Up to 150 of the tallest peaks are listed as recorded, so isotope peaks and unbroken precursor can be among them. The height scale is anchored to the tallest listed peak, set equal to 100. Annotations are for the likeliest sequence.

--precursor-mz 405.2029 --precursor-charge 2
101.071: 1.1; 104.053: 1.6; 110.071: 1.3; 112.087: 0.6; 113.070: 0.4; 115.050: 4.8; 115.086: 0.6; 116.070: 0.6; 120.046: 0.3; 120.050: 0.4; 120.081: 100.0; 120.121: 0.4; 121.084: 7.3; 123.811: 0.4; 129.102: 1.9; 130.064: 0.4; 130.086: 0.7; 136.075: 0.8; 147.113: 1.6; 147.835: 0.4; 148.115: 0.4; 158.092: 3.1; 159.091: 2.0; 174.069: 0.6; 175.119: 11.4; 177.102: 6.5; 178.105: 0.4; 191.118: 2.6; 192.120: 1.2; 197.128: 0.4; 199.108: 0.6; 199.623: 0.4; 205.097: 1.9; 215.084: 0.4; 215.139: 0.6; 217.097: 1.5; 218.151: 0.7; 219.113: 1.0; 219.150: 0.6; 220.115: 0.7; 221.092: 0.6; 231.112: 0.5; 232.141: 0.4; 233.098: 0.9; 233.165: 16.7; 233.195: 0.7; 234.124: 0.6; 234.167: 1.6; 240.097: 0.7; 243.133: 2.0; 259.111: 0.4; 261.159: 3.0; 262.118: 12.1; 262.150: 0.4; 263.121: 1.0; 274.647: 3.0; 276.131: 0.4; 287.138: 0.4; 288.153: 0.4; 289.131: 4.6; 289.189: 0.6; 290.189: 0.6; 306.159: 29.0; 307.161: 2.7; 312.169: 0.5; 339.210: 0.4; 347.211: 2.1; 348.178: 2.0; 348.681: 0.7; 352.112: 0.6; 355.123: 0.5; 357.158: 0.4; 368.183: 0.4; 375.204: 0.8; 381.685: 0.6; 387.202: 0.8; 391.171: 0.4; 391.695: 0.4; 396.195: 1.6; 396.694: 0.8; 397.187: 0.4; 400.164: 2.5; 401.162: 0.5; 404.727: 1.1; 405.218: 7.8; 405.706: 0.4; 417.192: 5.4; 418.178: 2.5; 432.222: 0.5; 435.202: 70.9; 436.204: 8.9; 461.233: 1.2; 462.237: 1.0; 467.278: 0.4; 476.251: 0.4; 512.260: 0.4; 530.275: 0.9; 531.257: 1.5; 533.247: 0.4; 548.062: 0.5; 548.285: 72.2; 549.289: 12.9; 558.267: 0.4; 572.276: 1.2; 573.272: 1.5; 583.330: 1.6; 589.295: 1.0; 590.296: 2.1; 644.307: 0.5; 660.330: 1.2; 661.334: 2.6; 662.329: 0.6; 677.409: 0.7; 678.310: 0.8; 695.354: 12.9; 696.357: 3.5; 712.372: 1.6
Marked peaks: 175.119 -> y1; 306.159 -> y2; 435.202 -> y3; 548.285 -> y4; 274.647 -> y4 2+; 695.354 -> y5; 348.178 -> y5 2+; 115.050 -> b2; 262.118 -> b3; 375.204 -> b4; 158.092 -> y1-NH3; 289.131 -> y2-NH3; 417.192 -> y3-H2O; 418.178 -> y3-NH3; 530.275 -> y4-H2O; 531.257 -> y4-NH3; 234.124 -> a3; 396.195 -> parent-H2O 2+; 177.102 -> internal GF-CO; 205.097 -> internal GF; 215.139 -> internal IE-CO; 233.165 -> internal FI-CO; 243.133 -> internal IE; 261.159 -> internal FI; 104.053 -> imm. M; 112.087 -> imm. R-NH3; 120.081 -> imm. F; 121.084 -> imm. F iso1; 178.105 -> internal GF-CO iso1; 234.167 -> internal FI-CO iso1; 263.121 -> b3 iso1; 307.161 -> y2 iso1; 348.681 -> y5 2+ iso1; 396.694 -> parent-H2O 2+ iso1; 436.204 -> y3 iso1; 549.289 -> y4 iso1; 696.357 -> y5 iso1
Call: GGFIEMR (very high)
Modified residues: none
Formula: C35H56N10O10S
Calculated mass: 808.3902 Da
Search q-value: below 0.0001
Protein match: Glycosyl hydrolase family 98 putative carbohydrate binding module (Amuc_1438, B2UKY7)
Residues: 398-404
Order not shown by the fragments: none

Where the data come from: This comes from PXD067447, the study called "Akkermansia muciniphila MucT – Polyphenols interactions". This sample is of Akkermansia muciniphila ATCC BAA-835 origin. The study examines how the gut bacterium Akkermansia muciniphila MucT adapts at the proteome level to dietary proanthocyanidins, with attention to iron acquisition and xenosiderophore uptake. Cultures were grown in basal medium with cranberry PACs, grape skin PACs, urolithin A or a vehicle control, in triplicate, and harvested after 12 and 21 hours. Sample details: strain: MucT (ATCC BAA-835); material: cells; medium: basal medium; treatment: vehicle control; time: 21 h. Digestion: trypsin. Spectra from Orbitrap Exploris 480, fragmentation method HCD.